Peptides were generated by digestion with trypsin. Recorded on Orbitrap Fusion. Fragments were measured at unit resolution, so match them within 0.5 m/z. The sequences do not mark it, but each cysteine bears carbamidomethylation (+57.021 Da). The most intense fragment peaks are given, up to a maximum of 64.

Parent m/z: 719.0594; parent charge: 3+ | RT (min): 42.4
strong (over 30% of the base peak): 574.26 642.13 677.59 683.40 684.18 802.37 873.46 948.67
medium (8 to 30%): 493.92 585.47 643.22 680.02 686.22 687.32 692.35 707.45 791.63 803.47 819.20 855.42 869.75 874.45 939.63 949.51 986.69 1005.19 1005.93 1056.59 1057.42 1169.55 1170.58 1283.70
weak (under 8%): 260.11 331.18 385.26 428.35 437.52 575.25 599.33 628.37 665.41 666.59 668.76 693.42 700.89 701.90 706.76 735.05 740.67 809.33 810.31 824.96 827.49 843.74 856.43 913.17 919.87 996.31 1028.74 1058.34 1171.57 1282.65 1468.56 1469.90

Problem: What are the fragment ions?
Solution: y2+ +LK at 260.11; y3+ +A at 331.18; y5+ +DQ at 574.26; y6+ +L at 687.32; y7+ +D at 802.37; y8+ +A at 873.46; y9+ +I at 986.69; y9++ at 493.92; b6+ at 599.33; b8+ +DI at 827.49; b10+ +ND at 1056.59; b11+ +L at 1169.55; b11++ at 585.47; b12+ +I at 1282.65; b12++ at 642.13; b13++ +A at 677.59; b14+ +D at 1468.56; b14++ at 735.05; b15++ +L at 791.63; b18++ +DQA at 948.67; b19++ +L at 1005.19; y8-H2O+ at 855.42; b8-H2O+ at 809.33; b18-H2O++ at 939.63; y5+ iso1 at 575.25; y7+ iso1 at 803.47; y8+ iso1 at 874.45

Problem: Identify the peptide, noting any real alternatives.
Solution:
1) LSVGLEDINDLIADLDQALK | very strong

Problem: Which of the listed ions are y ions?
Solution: y2, y3, y5, y6, y7, y8 and y9.

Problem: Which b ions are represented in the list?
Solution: b6, b8, b10, b11, b12, b13, b14, b15, b18 and b19.

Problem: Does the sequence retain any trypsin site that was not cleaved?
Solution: No site was missed.

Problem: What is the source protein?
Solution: Cystathionine gamma-synthase (B2M23_08265, A0AAC9QTQ4), residues 358 to 377; the same sequence is also encoded elsewhere (other genes: 2).